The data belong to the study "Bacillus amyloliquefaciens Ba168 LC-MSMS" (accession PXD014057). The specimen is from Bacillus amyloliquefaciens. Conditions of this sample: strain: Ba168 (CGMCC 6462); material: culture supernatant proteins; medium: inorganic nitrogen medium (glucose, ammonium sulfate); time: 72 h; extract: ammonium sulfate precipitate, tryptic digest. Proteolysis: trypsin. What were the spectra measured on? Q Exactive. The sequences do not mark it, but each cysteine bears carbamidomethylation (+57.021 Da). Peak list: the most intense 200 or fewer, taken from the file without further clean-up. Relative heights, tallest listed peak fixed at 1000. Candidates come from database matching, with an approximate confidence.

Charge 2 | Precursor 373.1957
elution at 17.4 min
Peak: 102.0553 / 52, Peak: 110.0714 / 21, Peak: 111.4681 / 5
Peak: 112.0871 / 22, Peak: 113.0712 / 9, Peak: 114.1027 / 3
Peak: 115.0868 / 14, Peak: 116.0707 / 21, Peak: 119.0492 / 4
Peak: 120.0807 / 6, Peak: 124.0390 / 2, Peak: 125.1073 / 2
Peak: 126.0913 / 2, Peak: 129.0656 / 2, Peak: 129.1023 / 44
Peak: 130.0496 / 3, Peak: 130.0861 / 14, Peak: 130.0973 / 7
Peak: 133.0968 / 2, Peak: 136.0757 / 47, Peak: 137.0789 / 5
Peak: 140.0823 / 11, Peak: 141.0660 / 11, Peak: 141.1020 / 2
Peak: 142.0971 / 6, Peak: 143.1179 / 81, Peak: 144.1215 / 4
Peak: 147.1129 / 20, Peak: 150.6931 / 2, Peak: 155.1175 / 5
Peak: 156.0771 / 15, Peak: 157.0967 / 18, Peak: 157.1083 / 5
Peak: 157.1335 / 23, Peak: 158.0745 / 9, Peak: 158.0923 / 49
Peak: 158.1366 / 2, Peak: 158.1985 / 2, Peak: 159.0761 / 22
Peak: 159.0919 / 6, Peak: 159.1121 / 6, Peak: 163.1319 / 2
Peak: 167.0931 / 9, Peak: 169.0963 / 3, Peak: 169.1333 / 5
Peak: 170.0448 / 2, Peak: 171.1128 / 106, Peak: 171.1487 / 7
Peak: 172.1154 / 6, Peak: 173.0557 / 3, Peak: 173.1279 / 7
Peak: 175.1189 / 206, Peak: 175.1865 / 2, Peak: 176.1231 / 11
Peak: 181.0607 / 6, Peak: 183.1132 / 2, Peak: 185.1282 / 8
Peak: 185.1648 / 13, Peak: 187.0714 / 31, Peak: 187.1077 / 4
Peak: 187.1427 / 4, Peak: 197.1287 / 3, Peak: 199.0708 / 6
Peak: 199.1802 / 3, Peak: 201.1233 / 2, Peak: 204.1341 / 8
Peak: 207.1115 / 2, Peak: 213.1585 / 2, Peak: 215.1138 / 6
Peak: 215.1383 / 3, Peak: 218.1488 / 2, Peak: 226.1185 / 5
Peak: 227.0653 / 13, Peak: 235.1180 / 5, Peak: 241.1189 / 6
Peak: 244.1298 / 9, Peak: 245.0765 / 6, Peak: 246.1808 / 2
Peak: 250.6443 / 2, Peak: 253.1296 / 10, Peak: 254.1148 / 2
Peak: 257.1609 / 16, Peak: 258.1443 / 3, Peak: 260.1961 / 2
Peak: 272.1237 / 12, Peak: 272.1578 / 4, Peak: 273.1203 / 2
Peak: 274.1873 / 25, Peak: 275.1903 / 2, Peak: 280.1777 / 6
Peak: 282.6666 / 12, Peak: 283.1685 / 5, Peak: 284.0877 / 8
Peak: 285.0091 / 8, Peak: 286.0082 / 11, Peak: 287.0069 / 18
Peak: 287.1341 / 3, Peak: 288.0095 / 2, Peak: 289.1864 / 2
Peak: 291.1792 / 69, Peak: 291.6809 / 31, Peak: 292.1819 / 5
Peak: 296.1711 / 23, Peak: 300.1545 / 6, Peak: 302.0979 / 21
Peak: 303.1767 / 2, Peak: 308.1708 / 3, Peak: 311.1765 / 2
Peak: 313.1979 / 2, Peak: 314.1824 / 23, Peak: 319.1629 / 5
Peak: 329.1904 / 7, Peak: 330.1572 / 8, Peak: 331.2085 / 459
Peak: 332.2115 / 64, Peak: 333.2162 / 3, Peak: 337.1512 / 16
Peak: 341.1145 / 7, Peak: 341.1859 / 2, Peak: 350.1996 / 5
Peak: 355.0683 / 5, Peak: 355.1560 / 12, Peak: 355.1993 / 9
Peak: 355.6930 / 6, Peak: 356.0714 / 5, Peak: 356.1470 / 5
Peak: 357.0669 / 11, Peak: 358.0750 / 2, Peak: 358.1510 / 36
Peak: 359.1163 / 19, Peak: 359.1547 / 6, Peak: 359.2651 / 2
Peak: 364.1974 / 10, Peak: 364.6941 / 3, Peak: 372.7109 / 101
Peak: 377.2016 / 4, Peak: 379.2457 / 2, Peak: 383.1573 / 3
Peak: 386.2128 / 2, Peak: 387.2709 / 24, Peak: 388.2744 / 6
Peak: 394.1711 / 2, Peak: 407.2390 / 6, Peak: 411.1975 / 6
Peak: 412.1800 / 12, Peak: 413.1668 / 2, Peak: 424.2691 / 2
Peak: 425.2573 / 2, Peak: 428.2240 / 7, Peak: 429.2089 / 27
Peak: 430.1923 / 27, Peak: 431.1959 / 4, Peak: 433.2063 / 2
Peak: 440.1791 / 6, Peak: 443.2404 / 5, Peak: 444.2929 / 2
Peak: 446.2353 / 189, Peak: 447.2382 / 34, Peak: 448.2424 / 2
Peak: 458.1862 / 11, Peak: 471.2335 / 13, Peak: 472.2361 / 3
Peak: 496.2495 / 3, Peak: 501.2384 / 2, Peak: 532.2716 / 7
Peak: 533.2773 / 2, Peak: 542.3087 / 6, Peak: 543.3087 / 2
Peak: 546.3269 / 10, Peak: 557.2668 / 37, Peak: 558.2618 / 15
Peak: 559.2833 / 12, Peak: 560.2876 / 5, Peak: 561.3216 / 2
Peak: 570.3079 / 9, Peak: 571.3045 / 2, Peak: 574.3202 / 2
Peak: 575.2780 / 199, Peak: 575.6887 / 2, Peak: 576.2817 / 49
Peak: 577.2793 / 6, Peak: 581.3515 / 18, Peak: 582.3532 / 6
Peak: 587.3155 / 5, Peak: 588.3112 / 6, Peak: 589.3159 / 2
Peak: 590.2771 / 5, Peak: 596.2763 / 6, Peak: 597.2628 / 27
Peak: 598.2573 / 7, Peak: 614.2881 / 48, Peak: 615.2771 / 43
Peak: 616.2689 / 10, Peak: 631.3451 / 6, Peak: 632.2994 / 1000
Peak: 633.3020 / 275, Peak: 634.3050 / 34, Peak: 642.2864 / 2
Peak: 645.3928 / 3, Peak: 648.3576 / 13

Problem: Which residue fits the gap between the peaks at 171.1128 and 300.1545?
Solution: Observed 129.0417, residue mass 129.0426, matched to glutamate (E).

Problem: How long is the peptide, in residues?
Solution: Residue count: 7.

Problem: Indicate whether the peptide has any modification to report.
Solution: No, there is none to report.

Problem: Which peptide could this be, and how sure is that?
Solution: LGEDGVR
Confidence: very strong

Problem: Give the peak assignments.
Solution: 175.1189 [y1]; 274.1873 [y2]; 331.2085 [y3]; 446.2353 [y4]; 575.2780 [y5]; 632.2994 [y6]; 171.1128 [b2]; 300.1545 [b3]; 157.1083 [y1-H2O]; 158.0923 [y1-NH3]; 257.1609 [y2-NH3]; 313.1979 [y3-H2O]; 314.1824 [y3-NH3]; 428.2240 [y4-H2O]; 429.2089 [y4-NH3]; 557.2668 [y5-H2O]; 614.2881 [y6-H2O]; 615.2771 [y6-NH3]; 143.1179 [a2]; 272.1578 [a3]; 129.1023 [internal GV-CO]; 157.0967 [internal GV]; 159.0761 [internal GE-CO]; 173.0557 [internal DG]; 187.0714 [internal GE]; 227.0653 [internal ED-H2O]; 245.0765 [internal ED]; 272.1237 [internal DGV]; 284.0877 [internal GED-H2O]; 302.0979 [internal GED]; 359.1163 [internal GEDG]; 102.0553 [imm. E]; 112.0871 [imm. R-NH3]; 144.1215 [a2 M+1]; 172.1154 [b2 M+1]; 176.1231 [y1 M+1]; 275.1903 [y2 M+1]; 332.2115 [y3 M+1]; 333.2162 [y3 M+2]; 447.2382 [y4 M+1]; 448.2424 [y4 M+2]; 576.2817 [y5 M+1]; 633.3020 [y6 M+1]; 634.3050 [y6 M+2]

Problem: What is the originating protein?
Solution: NAD-dependent dehydratase (BKP66_08810, A0AAP7N7X7), residues 256 to 262.

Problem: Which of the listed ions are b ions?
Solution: b2 and b3.